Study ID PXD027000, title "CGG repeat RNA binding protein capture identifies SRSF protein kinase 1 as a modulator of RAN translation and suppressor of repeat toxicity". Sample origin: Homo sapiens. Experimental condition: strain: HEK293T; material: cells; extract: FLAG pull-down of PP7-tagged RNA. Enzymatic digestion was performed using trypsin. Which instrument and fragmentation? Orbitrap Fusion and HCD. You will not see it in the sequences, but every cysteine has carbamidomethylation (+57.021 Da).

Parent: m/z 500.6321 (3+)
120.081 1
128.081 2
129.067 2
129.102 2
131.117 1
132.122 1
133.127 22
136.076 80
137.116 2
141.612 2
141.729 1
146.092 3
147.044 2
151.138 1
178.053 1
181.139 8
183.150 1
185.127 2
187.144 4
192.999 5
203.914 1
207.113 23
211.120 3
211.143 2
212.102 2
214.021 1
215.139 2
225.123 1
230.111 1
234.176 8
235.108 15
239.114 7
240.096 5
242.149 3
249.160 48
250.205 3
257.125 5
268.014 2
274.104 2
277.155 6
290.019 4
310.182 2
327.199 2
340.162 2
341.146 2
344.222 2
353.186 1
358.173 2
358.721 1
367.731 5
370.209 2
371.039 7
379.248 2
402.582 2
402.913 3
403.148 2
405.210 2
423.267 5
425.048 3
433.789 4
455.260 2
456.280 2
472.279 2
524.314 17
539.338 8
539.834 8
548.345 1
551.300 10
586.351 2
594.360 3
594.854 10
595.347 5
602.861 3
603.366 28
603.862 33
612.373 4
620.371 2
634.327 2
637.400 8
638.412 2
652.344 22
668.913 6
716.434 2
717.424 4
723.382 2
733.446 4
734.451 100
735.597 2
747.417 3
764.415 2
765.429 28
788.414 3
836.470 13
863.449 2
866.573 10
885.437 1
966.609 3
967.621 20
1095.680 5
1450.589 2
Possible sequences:
1. YIQQTK(+4)PLTLER(+6) (0.99)
Elemental formula: C61[13C]6H108[2H]4N18O20
Precursor error: -0.5 ppm
Matched intensity: 62%
Backbone bonds with an ion: 11 of 11
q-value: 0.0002
Source protein: Cleavage and polyadenylation specificity factor subunit 5 (NUDT21, O43809)
Position in protein: 24-35
Organism: Homo sapiens
Precursor neutral mass: 1498.874 Da
Residues the ladder does not order: none
Explained peaks: 734.45 [y6] | 136.08 [imm Y] | 249.16 [a2] | 603.86 [y10-NH3^2] | 603.37 [y10-H2O^2] | 967.62 [y8] | 524.31 [y4] | 866.57 [y7] | 637.40 [y5] | 539.83 [y9-NH3^2] | 181.14 [y1] | 539.34 [y9-H2O^2] | 234.18 [int TK(+4)] | 668.91 [y11^2] | 277.16 [b2] | 367.73 [y6^2] | 423.27 [y3] | 1095.68 [y9] | 257.13 [int QQ] | 612.37 [y10^2] | 187.14 [int LT-CO] | 717.42 [y6-NH3] | 433.79 [y7^2] | 242.15 [int IQ] | 215.14 [int LT] | 405.21 [b3] | 634.33 [b5] | 340.16 [int QQT-H2O] | 358.17 [int QQT] | 370.21 [int IQQ] | 211.14 [int PL] | 310.18 [y2] | 716.43 [y6-H2O] | 620.37 [y5-NH3] | 548.35 [y9^2] | 358.72 [y6-H2O^2] | 183.15 [int PL-CO]